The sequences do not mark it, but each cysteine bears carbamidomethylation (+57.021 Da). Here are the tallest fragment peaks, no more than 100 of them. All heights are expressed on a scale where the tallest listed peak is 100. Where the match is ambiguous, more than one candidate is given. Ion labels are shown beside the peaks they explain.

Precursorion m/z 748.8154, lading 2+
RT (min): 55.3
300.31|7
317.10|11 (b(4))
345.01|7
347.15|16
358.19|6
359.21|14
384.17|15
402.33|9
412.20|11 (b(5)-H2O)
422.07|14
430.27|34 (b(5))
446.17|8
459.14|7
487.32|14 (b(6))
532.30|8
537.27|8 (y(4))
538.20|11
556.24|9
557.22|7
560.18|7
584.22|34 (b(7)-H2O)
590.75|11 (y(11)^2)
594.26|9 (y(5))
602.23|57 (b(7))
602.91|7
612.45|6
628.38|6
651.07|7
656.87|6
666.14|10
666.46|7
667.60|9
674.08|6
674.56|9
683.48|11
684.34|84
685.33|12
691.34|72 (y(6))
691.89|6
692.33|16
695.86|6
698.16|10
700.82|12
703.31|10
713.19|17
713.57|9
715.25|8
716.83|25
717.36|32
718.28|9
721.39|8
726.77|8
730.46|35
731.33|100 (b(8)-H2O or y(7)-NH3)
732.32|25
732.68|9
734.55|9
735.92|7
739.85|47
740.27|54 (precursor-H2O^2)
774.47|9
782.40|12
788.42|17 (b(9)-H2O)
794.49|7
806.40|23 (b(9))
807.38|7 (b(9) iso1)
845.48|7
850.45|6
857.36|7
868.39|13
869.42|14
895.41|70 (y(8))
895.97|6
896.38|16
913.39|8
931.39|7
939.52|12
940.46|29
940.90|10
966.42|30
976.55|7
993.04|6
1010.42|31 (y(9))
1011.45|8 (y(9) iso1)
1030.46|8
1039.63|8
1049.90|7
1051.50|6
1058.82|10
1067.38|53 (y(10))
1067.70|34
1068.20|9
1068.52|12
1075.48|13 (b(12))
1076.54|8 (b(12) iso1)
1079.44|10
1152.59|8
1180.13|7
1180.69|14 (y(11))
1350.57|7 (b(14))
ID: SGGDLGDFGPGDM[+15.9949]QK
Probability correct: 0.99
Also possible: none close
Mods: oxidation on M13
Molecular formula: C61H93N17O25S
Intensity explained: 41%
Bonds covered: 9 of 14
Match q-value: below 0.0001
From protein: Peptidyl-prolyl cis-trans isomerase (AB1Y20_013902, A0AB34IHT3)
Position in protein: 71-85
Taxon: Prymnesium parvum
Measured neutral mass: 1495.616 Da
Order taken from the database: S1-D4, F8-G9, M13-Q14

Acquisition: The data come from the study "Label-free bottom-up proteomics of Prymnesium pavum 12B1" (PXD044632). In terms of species, the sample is from Prymnesium parvum. The sample: strain: 12B1; material: lyophilized cell pellet; extract: tryptic peptides (urea/SDS lysate). Protease for the digest: trypsin. Acquisition: CID on Orbitrap Fusion. Fragment m/z values are accurate only to about 0.5.